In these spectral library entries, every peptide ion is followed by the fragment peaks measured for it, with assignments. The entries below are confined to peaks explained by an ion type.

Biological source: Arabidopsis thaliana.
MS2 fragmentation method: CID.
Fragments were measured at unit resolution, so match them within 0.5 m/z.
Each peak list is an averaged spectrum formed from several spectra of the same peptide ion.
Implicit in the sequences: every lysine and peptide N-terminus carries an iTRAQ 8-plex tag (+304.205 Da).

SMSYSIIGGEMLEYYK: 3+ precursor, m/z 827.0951
[451.2, 100] (y1)
[614.3, 92] (y2)
[615.4, 22] (y2+i)
[665.2, 38] (b10^2)
[730.7, 52] (b11^2)
[773.3, 20] (b4)
[777.5, 80] (y3)
[778.4, 30] (y3+i)
[787.4, 35] (b12^2)
[851.8, 65] (b13^2)
[906.6, 39] (y4)
[907.7, 18] (y4+i)
[933.3, 73] (b14^2)
[973.5, 43] (b6)
[1014.9, 47] (b15^2)
[1019.5, 17] (y5)
[1086.5, 82] (b7)
[1087.4, 37] (b7+i)
[1329.6, 19] (b10)
[1460.6, 13] (b11)
Estimated probability: 0.99

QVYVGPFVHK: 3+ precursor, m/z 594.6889
[294.9, 34] (y2^2)
[433.3, 45] (b1 or y1-H2O)
[451.3, 100] (y1)
[452.3, 18] (y1+i)
[466.5, 32] (y5^2)
[532.4, 33] (b2)
[548.4, 32] (b7^2)
[570.3, 68] (y2-H2O)
[666.4, 21] (b9^2)
[675.3, 46] (y9^2)
[695.5, 29] (b3)
[794.4, 36] (b4)
[851.4, 63] (b5)
[931.4, 26] (y5)
[1095.4, 24] (b7)
[1194.7, 18] (b8)
Estimated probability: 0.99